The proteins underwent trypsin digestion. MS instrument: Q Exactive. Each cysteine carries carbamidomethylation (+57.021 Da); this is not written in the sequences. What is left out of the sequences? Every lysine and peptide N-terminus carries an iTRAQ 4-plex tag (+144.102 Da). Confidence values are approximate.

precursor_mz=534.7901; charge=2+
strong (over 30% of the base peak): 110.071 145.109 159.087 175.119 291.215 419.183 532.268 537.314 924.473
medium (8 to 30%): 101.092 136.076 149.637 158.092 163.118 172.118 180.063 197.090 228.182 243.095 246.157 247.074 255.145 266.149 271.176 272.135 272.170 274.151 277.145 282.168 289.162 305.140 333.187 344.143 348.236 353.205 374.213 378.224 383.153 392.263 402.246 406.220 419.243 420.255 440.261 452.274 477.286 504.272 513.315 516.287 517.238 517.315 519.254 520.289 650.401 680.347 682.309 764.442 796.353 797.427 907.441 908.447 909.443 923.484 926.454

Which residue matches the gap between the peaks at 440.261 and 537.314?
Subtraction gives 97.053, which matches the residue mass of proline (P) (97.053).

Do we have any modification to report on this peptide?
Modifications to report: none.

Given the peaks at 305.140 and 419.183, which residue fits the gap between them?
A gap of 114.043 fits asparagine (N), residue mass 114.043.

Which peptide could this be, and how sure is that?
CNIPPAPR, probability 99%

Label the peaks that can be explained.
{"intact tag": 145.109, "y1-17": 158.092, "y1": 175.119, "y2-17": 255.145, "int(PPA)": 266.149, "y2": 272.170, "a1": 277.145, "b1": 305.140, "y7-17^2+": 374.213, "b2": 419.183, "y4": 440.261, "a3": 504.272, "y5-17": 520.289, "b3": 532.268, "y5": 537.314, "y6": 650.401, "y7": 764.442}